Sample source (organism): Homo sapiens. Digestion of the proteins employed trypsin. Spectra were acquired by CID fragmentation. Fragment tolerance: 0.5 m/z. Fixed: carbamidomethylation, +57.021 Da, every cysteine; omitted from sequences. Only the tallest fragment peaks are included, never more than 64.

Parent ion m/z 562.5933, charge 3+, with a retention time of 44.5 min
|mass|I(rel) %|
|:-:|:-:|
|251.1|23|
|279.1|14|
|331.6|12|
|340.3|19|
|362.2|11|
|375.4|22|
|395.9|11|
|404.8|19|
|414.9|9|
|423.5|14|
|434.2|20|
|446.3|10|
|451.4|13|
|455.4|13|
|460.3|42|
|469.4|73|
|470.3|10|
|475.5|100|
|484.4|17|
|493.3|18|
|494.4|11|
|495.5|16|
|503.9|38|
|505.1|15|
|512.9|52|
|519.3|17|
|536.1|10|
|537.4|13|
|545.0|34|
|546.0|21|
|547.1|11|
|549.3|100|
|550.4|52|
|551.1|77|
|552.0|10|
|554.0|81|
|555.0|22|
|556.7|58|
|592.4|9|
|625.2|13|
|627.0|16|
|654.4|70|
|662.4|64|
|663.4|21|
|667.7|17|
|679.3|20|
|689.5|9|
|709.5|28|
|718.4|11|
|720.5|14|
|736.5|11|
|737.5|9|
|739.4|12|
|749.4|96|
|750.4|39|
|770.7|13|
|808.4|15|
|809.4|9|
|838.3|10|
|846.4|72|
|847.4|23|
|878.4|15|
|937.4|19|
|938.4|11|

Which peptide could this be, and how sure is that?
VEHTPDEESIDWTK
Assignment confidence: 99%

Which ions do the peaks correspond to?
434.2 = y3+ | 549.3 = y4+ | 662.4 = y5+ | 749.4 = y6+ | 375.4 = y6++ | 878.4 = y7+ | 679.3 = b6+ | 340.3 = b6++ | 808.4 = b7+ | 404.8 = b7++ | 937.4 = b8+ | 469.4 = b8++ | 512.9 = b9++ | 627.0 = b11++ | 395.9 = b7-H2O++ | 460.3 = b8-H2O++ | 556.7 = precursor-H2O+++ | 663.4 = y5+ M+1 | 750.4 = y6+ M+1 | 809.4 = b7+ M+1 | 938.4 = b8+ M+1

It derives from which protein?
Vesicular integral-membrane protein VIP36 (LMAN2, Q12907), residues 278 to 291.

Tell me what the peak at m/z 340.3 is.
You are looking at b6++ at m/z 340.3, which corresponds to the first 6 residues (VEHTPD), charge 2+.

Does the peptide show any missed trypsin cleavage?
No missed cleavages.

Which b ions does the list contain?
b6, b7, b8, b9 and b11.